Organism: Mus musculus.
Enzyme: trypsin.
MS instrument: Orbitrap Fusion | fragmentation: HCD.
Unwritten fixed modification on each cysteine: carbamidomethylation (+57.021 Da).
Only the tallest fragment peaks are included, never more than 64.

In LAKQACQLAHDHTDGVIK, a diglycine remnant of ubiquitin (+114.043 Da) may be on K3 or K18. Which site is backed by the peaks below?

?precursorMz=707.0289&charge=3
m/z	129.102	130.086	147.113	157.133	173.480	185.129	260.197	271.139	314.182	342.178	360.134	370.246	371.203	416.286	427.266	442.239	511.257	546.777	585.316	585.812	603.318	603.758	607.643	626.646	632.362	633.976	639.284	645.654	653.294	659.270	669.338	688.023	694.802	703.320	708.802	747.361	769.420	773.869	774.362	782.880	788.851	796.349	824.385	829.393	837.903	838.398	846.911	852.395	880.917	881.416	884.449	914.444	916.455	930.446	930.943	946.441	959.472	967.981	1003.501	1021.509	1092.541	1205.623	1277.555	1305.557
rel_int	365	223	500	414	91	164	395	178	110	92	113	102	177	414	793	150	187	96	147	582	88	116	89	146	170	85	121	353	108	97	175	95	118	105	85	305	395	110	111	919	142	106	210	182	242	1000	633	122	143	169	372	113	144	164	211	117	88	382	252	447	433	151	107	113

What is seen for b3 at 427.266, y14^2+ at 782.880 and y15^2+ at 846.911 fits K3 and does not fit K18. The site is K3, and the peptide is written LAK(gg)QACQLAHDHTDGVIK.

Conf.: 99%
Fragment matches: 129.102 is y1-H2O | 130.086 is y1-NH3 | 147.113 is y1 | 157.133 is a2 | 185.129 is b2 | 260.197 is y2 | 314.182 is int(AK(gg)) | 360.134 is int(QAC) | 371.203 is int(K(gg)Q) | 416.286 is y4 | 427.266 is b3 | 442.239 is int(AK(gg)Q) | 511.257 is y9^2+ | 546.777 is y10^2+ | 603.318 is y11^2+ | 632.362 is y6 | 645.654 is y16^3+ | 669.338 is y17^3+ | 747.361 is y13^2+ | 769.420 is y7 | 773.869 is y14-H2O^2+ | 774.362 is y14-NH3^2+ | 782.880 is y14^2+ | 837.903 is y15-H2O^2+ | 838.398 is y15-NH3^2+ | 846.911 is y15^2+ | 852.395 is b14^2+ | 880.917 is b15^2+ | 881.416 is b15^2+ isotope | 884.449 is y8 | 914.444 is b7 | 930.446 is b16^2+ | 930.943 is b16^2+ isotope | 959.472 is y16-NH3^2+ | 967.981 is y16^2+ | 1003.501 is y17^2+ | 1021.509 is y9 | 1092.541 is y10 | 1205.623 is y11